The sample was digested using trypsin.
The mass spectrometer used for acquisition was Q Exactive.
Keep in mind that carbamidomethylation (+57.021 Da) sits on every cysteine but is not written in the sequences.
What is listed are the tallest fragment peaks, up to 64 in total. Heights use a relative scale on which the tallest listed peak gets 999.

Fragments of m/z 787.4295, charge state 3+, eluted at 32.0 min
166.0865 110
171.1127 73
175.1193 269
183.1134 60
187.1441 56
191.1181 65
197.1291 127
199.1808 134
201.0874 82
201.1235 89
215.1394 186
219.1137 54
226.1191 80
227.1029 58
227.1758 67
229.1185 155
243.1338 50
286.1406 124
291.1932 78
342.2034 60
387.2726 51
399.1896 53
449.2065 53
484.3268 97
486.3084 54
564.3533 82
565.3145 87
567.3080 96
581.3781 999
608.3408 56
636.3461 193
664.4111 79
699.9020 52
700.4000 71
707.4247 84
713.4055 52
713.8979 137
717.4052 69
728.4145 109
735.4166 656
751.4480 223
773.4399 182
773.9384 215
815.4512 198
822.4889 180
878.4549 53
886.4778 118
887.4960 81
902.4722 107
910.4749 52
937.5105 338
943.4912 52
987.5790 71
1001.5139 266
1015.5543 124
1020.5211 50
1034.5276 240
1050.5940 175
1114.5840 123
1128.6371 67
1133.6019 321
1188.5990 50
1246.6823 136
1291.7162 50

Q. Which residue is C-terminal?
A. Arginine, i.e. R.

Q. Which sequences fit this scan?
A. GITNLHVPSDVIIDASM(+15.99)PPVIR (prob. 99%)

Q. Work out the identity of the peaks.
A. b2 = 171.11, y1 = 175.12, internal IT-CO = 187.14, internal VP = 197.13, internal II-CO = 199.18, internal ID-CO = 201.12, internal IT = 215.14, internal II = 227.18, internal ID = 229.12, y5^2 = 291.19, internal IID = 342.20, y3 = 387.27, internal VPSD = 399.19, y4 = 484.33, y5-NH3 = 564.35, b11^2 = 567.31, y5 = 581.38, b6 = 636.35, y6-CH4SO = 664.41, a7 = 707.42, b7-H2O = 717.41, y6 = 728.41, b7 = 735.42, y7-CH4SO = 751.45, y7 = 815.45, y8-CH4SO = 822.49, y8 = 886.48, b9-NH3 = 902.47, y9-CH4SO = 937.51, y9 = 1001.51, b10 = 1034.53, y10-CH4SO = 1050.59, y10 = 1114.58, b11 = 1133.60, b12 = 1246.68

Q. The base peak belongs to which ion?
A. m/z 581.3781: y5, the last 5 residues (PPVIR), charge 1+.

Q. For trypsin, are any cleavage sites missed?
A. No, none.

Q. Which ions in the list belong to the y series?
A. y1, y3, y4, y5, y6, y7, y8, y9 and y10.

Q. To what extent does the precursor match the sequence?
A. Against the calculated m/z of 787.4263, the error is +4.1 ppm.